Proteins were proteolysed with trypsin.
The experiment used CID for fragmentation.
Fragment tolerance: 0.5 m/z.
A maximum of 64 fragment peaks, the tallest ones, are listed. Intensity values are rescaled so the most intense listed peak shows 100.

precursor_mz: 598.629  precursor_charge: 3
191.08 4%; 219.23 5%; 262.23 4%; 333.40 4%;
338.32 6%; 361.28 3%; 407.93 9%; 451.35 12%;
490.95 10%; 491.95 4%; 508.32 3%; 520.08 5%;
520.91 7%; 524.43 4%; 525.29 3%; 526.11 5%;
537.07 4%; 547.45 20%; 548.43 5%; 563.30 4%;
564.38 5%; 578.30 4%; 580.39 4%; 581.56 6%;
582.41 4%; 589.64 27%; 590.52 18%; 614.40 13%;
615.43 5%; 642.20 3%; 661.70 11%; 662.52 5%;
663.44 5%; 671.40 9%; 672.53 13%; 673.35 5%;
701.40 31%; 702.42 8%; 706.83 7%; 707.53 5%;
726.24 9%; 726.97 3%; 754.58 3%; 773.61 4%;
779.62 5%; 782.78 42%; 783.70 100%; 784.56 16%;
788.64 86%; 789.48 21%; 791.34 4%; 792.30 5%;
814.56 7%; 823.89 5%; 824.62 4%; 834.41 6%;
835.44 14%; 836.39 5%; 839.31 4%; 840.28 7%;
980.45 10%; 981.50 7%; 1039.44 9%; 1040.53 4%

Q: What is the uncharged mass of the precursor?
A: 1792.865 Da, from (m/z − 1.00728) × 3.

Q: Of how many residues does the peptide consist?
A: Peptide length = 14 residues.

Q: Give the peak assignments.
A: y2 338.32, y3 451.35, y4 614.40, y5 701.40, y6 814.56, y6²⁺ 407.93, y8²⁺ 520.91, y9²⁺ 578.30, y11²⁺ 706.83, y12²⁺ 788.64, y13²⁺ 823.89, b2 219.23, b8 980.45, b8²⁺ 490.95, b9²⁺ 547.45, b11²⁺ 672.53, b7-NH3 834.41, y4 isotope 615.43, y5 isotope 702.42, b8 isotope 981.50

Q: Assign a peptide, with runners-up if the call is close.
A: {"FAYEKDPEISYIYR": "99%"}

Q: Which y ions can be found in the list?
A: y2, y3, y4, y5, y6, y8, y9, y11, y12 and y13.